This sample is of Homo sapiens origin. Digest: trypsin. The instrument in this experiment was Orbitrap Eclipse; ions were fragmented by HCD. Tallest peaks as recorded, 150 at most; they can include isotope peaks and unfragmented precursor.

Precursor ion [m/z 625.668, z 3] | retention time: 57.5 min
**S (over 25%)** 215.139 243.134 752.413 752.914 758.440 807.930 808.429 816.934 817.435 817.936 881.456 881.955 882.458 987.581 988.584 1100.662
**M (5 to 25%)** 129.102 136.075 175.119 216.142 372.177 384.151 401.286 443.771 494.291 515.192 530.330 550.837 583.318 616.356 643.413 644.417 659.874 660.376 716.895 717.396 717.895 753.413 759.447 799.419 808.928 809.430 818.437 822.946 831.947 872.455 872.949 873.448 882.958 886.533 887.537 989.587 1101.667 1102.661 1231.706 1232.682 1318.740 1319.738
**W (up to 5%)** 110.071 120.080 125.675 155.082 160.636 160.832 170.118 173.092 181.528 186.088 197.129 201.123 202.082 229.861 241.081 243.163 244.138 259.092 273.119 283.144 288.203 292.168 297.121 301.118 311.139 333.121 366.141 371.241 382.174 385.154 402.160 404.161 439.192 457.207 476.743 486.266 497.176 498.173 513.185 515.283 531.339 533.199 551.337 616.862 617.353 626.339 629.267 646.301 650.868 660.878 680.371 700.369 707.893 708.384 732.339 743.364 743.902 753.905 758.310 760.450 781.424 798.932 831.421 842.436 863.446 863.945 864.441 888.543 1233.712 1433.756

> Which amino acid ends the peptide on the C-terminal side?
It is arginine (R).

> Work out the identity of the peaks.
175.119 y1 +R, 288.203 y2 +L, 401.286 y3 +I, 530.330 y4 +E, 643.413 y5 +I, 758.440 y6 +D, 886.533 y7 +K, 443.771 y7^2+, 987.581 y8 +T, 494.291 y8^2+, 1100.662 y9 +L, 550.837 y9^2+, 1231.706 y10 +M, 616.356 y10^2+, 1318.740 y11 +S, 659.874 y11^2+, 716.895 y12^2+ +N, 752.413 y13^2+ +A, 816.934 y14^2+ +E, 881.456 y15^2+ +E, 243.134 b2 +LE, 372.177 b3 +E, 650.868 y11-H2O^2+, 707.893 y12-H2O^2+, 708.384 y12-NH3^2+, 743.902 y13-NH3^2+, 807.930 y14-H2O^2+, 872.455 y15-H2O^2+, 842.436 b15-NH3^2+, 215.139 a2, 186.088 int. AN, 202.082 int. NS, 241.081 int. EE-H2O, 259.092 int. EE, 273.119 int. ANS, 333.121 int. NSM, 402.160 int. EANS, 404.161 int. ANSM, 216.142 a2 isotope, 244.138 b2 isotope, 551.337 y9^2+ isotope, 616.862 y10^2+ isotope, 644.417 y5 isotope, 660.376 y11^2+ isotope, 660.878 y11^2+ 2nd isotope, 717.396 y12^2+ isotope, 717.895 y12^2+ 2nd isotope, 752.914 y13^2+ isotope, 753.413 y13^2+ 2nd isotope, 759.447 y6 isotope, 760.450 y6 2nd isotope, 808.429 y14-H2O^2+ isotope, 808.928 y14-H2O^2+ 2nd isotope, 809.430 y14-H2O^2+ 3rd isotope, 817.435 y14^2+ isotope, 817.936 y14^2+ 2nd isotope, 818.437 y14^2+ 3rd isotope, 872.949 y15-H2O^2+ isotope, 873.448 y15-H2O^2+ 2nd isotope, 881.955 y15^2+ isotope, 882.458 y15^2+ 2nd isotope, 882.958 y15^2+ 3rd isotope, 887.537 y7 isotope, 888.543 y7 2nd isotope, 988.584 y8 isotope, 989.587 y8 2nd isotope, 1101.667 y9 isotope, 1102.661 y9 2nd isotope, 1319.738 y11 isotope

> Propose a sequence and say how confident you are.
LEEANSMLTKDIEILR
ID confidence: 99%

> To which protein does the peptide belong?
Rho-associated protein kinase 1 (ROCK1, Q13464), residues 941 to 956.

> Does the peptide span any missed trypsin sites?
The sequence shows 1: after K10.